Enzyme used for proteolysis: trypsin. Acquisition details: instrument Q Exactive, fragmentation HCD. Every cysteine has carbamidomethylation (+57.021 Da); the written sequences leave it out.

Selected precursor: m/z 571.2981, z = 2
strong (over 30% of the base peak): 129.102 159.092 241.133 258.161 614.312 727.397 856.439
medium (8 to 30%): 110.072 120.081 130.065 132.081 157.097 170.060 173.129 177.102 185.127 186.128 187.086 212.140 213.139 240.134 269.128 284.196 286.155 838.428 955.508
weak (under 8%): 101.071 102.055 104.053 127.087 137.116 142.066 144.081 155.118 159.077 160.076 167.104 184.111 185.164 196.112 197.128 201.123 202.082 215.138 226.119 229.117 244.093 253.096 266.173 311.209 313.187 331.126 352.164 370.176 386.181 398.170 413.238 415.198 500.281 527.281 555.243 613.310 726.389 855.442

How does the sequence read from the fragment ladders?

Converting the precursor at m/z 571.2981 (2+) to neutral mass gives 1140.582 Da.

y series, read from the C-terminus, starting from water plus a proton (19.018):
y1 185.127: +166.109 = R(+10.01)
y2 284.196: +99.069 = V
y3 413.238: +129.042 = E
y4 527.281: +114.043 = N
y5 614.312: +87.031 = S
y6 727.397: +113.085 = L/I
y7 856.439: +129.042 = E
y8 955.508: +99.069 = V
What remains between the final y ion and the whole peptide (MH+)? 186.08 = W

Beginning at a proton (1.007), read the b ions from the N-terminus:
b2 286.155: +285.148 = a gap that fits E + R, or V + W (order open)
b3 415.198: +129.043 = E

The matched peptide reads WVEISNEVR[Label:13C(6)15N(4)] and has a calculated mass of 1140.580 Da. These steps cannot tell L from I.

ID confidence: 99%
Identified fragments:
185.13	y1
284.20	y2
413.24	y3
527.28	y4
614.31	y5
727.40	y6
856.44	y7
955.51	y8
286.16	b2
415.20	b3
838.43	y7-H2O
258.16	a2
173.13	internal IS-CO
201.12	internal IS
202.08	internal SN
229.12	internal VE
244.09	internal NE
331.13	internal SNE
102.06	imm E
159.09	imm W